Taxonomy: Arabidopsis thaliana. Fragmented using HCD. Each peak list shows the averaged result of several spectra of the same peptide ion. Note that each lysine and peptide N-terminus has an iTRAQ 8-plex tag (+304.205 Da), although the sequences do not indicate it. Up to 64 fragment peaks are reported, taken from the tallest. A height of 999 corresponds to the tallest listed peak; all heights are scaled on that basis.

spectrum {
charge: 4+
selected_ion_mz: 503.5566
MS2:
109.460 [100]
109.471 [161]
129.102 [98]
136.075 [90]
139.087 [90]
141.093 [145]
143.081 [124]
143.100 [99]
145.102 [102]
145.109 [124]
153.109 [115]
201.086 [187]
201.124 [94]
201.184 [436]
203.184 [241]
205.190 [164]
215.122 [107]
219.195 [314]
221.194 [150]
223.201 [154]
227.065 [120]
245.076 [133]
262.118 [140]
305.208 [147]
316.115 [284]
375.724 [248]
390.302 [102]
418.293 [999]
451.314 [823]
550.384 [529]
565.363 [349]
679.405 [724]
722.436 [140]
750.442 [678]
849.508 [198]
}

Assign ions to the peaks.
y1 +K at 451.314, y2 +V at 550.384, b1 +L at 418.293, b2 +F at 565.363, b3 +N at 679.405, b4 +A at 750.442, b5 +V at 849.508, a1 at 390.302, a4 at 722.436, internal AA at 143.081, internal AE at 201.086, internal ED-H2O at 227.065, internal ED at 245.076, internal FN at 262.118, internal AED at 316.115, intact tag at 305.208

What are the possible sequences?
LFNAVAAEDLIVK (prob. 0.99)

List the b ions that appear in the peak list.
b1, b2, b3, b4 and b5.

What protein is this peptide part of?
Thiamine thiazole synthase, chloroplastic (THI1, Q38814), residues 181 to 193.